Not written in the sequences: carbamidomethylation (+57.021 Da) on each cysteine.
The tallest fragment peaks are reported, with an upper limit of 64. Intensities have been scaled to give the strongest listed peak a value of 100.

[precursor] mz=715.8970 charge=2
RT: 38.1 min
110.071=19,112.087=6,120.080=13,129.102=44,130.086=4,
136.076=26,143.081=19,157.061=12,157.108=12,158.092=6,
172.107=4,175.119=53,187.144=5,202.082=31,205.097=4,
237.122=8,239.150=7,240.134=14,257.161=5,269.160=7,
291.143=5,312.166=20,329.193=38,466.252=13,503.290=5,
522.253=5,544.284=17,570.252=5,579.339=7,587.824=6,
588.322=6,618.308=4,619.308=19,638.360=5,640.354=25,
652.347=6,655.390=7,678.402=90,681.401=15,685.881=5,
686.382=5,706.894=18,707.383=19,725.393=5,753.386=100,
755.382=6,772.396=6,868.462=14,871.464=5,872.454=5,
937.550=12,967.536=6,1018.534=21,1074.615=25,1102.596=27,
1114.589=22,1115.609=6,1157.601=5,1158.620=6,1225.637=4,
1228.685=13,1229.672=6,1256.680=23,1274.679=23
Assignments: y1 at 175.119, y3 at 329.193, y4 at 466.252, y5 at 579.339, y6 at 678.402, y10^2 at 587.824, b2 at 257.161, b4 at 503.290, b6 at 753.386, b9 at 1102.596, b11 at 1256.680, y1-H2O at 157.108, y1-NH3 at 158.092, y3-NH3 at 312.166, y10-NH3 at 1157.601, b2-H2O at 239.150, b2-NH3 at 240.134, a6 at 725.393, a11 at 1228.685, prec-H2O^2 at 706.894, prec-NH3^2 at 707.383, imm H at 110.071, imm R-NH3 at 112.087, imm F at 120.080, y10^2 isotope at 588.322
Match: KQFVIDVLHPGR, carrying a sodium ion in place of a proton (+21.982 Da) at an undetermined site (confidence 90%)

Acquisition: Taxonomy: Arabidopsis thaliana. Digestion was done with trypsin. Precursors were fragmented using HCD.